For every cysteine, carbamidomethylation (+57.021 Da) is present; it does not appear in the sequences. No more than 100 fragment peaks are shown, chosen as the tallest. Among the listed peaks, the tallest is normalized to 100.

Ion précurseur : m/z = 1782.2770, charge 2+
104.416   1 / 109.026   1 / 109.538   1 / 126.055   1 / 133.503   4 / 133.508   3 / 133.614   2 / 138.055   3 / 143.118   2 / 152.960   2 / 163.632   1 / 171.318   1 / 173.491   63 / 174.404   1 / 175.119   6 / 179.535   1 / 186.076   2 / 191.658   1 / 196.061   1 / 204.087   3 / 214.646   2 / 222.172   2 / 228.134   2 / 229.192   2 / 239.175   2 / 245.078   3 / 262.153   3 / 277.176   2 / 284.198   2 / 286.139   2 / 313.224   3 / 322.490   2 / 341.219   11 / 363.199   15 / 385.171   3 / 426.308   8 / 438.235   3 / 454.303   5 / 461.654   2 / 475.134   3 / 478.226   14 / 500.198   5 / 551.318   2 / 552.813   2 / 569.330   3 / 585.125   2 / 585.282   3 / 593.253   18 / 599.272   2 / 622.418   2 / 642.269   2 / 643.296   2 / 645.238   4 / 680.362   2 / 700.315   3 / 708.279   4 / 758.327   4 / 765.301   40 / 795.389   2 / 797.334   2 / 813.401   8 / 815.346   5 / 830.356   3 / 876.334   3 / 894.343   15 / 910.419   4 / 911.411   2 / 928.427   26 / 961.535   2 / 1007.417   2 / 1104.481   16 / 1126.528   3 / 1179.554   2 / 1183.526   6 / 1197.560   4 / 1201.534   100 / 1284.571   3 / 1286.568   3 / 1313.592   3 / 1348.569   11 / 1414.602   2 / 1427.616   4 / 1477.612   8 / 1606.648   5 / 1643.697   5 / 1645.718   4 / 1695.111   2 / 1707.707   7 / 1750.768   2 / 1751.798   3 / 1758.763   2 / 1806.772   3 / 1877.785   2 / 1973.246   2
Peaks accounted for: a2+ = 143.118, y1+ = 175.119, GLG internal = 228.134, DE internal = 245.078, y2+ = 262.153, b3+ = 284.198, GID internal = 286.139, a4+ = 313.224, b4+ = 341.219, y3+ = 363.199, DPTA internal = 385.171, a5+ = 426.308, b5+ = 454.303, DEDD internal = 475.134, y4+ = 478.226, PTADD internal = 500.198, b6-H2O+ = 551.318, b6+ = 569.330, y5+ = 593.253, b7-H2O+ = 680.362, y6+ = 708.279, y7+ = 765.301, b8-H2O+ = 795.389, b8+ = 813.401, y8-H2O+ = 876.334, y8+ = 894.343, b9-H2O+ = 910.419, b9+ = 928.427, y10+ = 1104.481, b11+ = 1126.528, b12-H2O+ = 1179.554, y11-H2O+ = 1183.526, b12+ = 1197.560, y11+ = 1201.534, y12-CH4SO+ = 1284.571, y12+ = 1348.569, b14+ = 1427.616, y13+ = 1477.612, y14+ = 1606.648, y15-CH4SO+ = 1643.697, y15+ = 1707.707, y16+ = 1806.772
Top candidate: LGLGIDEDDPTADDTSAAVTEEM(ox)PPLEGDDDTSR
Probability: 0.99
Monoisotopic mass: 3562.5265 Da
Precursor mass error: +3.6 ppm
Matched intensity: 69%
Protein's organism: Homo sapiens
Measured neutral mass: 3562.539 Da
Order not shown by the fragments: L1-L3, E7-D8, P10-T11, T15-A18, P25-L26

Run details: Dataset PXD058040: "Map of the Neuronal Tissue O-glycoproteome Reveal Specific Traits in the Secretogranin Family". The biological material was derived from Homo sapiens. Conditions of this sample: strain: SH-SY5Y; material: conditioned culture medium (secretome); genotype: wild type; medium: serum-free RPMI. The digesting enzyme was trypsin. Mass spectrometer: Orbitrap Fusion. Fragmentation method: HCD.